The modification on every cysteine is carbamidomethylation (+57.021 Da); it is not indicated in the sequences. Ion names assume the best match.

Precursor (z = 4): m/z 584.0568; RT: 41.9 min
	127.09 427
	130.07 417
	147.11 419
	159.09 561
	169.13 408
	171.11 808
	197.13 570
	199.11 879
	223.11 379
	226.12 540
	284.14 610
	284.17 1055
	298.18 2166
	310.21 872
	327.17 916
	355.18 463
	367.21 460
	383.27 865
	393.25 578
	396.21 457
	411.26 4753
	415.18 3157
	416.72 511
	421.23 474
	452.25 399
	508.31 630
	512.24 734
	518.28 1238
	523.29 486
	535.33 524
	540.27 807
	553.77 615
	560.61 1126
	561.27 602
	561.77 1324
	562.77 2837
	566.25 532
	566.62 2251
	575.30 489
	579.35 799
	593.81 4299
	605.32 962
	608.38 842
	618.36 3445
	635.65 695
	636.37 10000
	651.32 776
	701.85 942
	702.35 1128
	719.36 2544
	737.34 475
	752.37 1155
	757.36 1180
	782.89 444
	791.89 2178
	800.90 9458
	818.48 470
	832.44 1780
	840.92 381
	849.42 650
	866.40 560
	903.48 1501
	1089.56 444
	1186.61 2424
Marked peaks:
- y1, 147.11
- y2, 284.17
- y3, 421.23
- y4, 518.28
- y5, 605.32
- y6, 719.36
- y7, 832.44
- y7^2, 416.72
- y8, 903.48
- y8^2, 452.25
- y9, 1089.56
- y10, 1186.61
- y10^2, 593.81
- y10^3, 396.21
- y11^2, 651.32
- y12^2, 701.85
- y13^2, 752.37
- y14^2, 800.90
- y15^2, 849.42
- y15^3, 566.62
- b2, 199.11
- b3, 298.18
- b4, 411.26
- b5, 508.31
- b6, 579.35
- b7, 636.37
- y14-H2O^2, 791.89
- y15-NH3^2, 840.92
- b4-H2O, 393.25
- b7-H2O, 618.36
- a2, 171.11
- a4, 383.27
- a7, 608.38
- internal PV-CO, 169.13
- internal PV, 197.13
- internal PAG, 226.12
- internal PW, 284.14
- internal PVL, 310.21
- internal PWA, 355.18
- internal PTTD, 415.18
- internal PPTTD, 512.24
- imm. W, 159.09
- y12^2 isotope, 702.35
Candidate sequences:
#1 TPVLPAGPPTTDPWALNSPHHK	99%
Modified residues: none
Chemical formula: C107H161N29O30
Backbone bonds with an ion: 20 of 21
Measured neutral mass: 2332.198 Da
Residues whose order the peaks leave open: T1-P2

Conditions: Conditions of this sample: run type: standard. Frag. method: HCD. Sample: chemically synthesised peptides.